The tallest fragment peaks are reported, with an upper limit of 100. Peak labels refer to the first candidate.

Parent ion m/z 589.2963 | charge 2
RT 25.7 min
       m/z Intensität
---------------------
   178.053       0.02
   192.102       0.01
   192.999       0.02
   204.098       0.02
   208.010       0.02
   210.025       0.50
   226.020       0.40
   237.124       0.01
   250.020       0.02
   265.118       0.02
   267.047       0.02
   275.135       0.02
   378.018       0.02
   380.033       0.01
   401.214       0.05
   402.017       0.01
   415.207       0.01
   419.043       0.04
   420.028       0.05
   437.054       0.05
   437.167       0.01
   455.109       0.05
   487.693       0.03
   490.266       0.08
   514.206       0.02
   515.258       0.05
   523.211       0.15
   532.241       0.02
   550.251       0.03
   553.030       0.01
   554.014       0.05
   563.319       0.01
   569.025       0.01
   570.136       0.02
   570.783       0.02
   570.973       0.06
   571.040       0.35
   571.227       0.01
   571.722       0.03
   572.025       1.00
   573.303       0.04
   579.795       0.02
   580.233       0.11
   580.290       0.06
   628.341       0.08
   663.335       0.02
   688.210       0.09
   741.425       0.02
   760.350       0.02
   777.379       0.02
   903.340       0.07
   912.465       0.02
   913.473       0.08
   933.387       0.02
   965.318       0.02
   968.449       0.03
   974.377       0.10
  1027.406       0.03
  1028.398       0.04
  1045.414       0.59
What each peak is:
m/z 401.214: y(3)
m/z 515.258: y(4)
m/z 628.341: y(5)
m/z 741.425: y(6)
m/z 913.473: y(8)
m/z 265.118: b(2)
m/z 437.167: b(4)
m/z 550.251: b(5)
m/z 663.335: b(6)
m/z 777.379: b(7)
m/z 532.241: b(5)-H2O
m/z 760.350: b(7)-NH3
m/z 237.124: a(2)
m/z 580.290: prec-H2O^2
Match: YTGDILNPER
Probability: 80%
Measured neutral mass: 1176.578 Da

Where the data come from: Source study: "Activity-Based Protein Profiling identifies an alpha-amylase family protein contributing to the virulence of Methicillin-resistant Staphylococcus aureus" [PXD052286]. Sample source (organism): Staphylococcus aureus. Conditions of this sample: strain: USA300 JE2; material: cells; medium: tryptic soy agar with 100 mM MgCl2; time: 24 h growth; extract: streptavidin enrichment of probe-labelled proteins. Proteins were proteolysed with trypsin. Recorded with CID fragmentation (instrument: LTQ Orbitrap).